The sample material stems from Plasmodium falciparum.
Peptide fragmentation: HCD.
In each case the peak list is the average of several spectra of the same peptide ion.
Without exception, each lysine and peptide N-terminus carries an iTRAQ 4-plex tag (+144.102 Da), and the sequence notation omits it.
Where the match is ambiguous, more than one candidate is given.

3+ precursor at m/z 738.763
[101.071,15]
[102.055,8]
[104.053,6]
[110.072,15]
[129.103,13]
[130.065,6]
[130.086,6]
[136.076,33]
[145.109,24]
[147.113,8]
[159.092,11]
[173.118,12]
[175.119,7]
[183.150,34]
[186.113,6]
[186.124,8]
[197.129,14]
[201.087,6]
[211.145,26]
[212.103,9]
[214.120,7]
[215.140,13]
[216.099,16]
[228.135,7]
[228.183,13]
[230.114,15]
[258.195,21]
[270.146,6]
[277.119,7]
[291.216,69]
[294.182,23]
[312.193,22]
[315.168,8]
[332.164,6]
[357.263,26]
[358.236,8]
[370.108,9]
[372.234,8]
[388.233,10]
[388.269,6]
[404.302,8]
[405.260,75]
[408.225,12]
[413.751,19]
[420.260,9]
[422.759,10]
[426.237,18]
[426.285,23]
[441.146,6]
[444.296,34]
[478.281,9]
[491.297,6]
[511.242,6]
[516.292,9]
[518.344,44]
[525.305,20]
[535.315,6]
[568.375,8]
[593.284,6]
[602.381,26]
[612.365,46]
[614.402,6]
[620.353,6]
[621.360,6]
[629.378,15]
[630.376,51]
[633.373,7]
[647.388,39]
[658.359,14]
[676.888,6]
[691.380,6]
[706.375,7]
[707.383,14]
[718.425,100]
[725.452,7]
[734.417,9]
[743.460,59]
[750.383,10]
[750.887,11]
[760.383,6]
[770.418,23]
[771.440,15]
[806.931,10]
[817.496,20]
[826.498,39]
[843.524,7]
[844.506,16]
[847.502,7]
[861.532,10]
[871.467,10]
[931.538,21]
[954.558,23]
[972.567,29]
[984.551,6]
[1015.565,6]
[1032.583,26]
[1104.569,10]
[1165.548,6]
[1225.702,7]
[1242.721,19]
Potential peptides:
  LVSWLTQPLTNVAEINK: confident, 99%
PTMs: only the fixed ones
Theoretical neutral mass: 2213.2663 Da
Matched intensity: 70%
Bond coverage: 15 of 16
Order not shown by the fragments: P8-L9
Annotated peaks: y1 +K (291.22), y2 +N (405.26), y3 +I (518.34), y4 +E (647.39), y5 +A (718.43), y6 +V (817.50), y7 +N (931.54), y8 +T (1032.58), y10 +PL (1242.72), b1 +L (258.20), b2 +V (357.26), b3 +S (444.30), b4 +W (630.38), b5 +L (743.46), b6 +T (844.51), b7 +Q (972.57), y2-NH3 (388.23), y4-H2O (629.38), y8-NH3 (1015.57), y10-NH3 (1225.70), y11-H2O^2 (676.89), b3-H2O (426.29), b4-H2O (612.37), b5-H2O (725.45), b6-H2O (826.50), b7-H2O (954.56), a4 (602.38), int PL-CO (183.15), int NV-CO (186.12), int LT-H2O (197.13), int AE (201.09), int PL (211.15), int TQ-H2O (212.10), int NV (214.12), int LT (215.14), int TN (216.10), int IN (228.14), int TQ (230.11), int PLT-H2O (294.18), int PLT (312.19), int TNV (315.17), int PLTN (426.24), int PLTNV (525.31), immonium Q (101.07), immonium E (102.06), immonium W (159.09), whole tag (145.11)